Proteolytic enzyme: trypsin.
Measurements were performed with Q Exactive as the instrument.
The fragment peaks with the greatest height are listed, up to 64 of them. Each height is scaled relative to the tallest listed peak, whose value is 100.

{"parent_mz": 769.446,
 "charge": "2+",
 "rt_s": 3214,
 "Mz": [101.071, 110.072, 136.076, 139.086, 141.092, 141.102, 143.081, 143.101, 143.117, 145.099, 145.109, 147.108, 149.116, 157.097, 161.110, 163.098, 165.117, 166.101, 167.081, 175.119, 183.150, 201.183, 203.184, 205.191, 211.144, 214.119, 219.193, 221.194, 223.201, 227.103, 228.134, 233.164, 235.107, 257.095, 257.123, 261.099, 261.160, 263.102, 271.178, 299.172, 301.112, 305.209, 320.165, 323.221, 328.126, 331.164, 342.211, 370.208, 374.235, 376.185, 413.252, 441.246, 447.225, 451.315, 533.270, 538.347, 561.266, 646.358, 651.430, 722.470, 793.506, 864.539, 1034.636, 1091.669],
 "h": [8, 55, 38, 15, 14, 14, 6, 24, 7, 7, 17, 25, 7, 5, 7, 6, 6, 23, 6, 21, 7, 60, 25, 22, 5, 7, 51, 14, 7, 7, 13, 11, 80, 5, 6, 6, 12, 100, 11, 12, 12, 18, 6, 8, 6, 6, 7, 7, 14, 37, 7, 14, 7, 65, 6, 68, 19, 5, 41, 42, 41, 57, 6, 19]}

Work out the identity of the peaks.
451.315 [y1+], 538.347 [y2+], 651.430 [y3+], 722.470 [y4+], 793.506 [y5+], 864.539 [y6+], 1034.636 [y8+], 1091.669 [y9+], 263.102 [b2+], 376.185 [b3+], 447.225 [b4+], 561.266 [b6+], 235.107 [a2+], 533.270 [a6+], 143.081 [int. AA], 214.119 [int. AAA], 228.134 [int. GGI], 233.164 [int. FL-CO], 261.160 [int. FL], 299.172 [int. LAGG], 305.209 [intact tag]

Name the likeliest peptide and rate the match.
DFLAGGIAAAISK(itraq8)
Conf.: 0.99

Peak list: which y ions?
y1, y2, y3, y4, y5, y6, y8 and y9.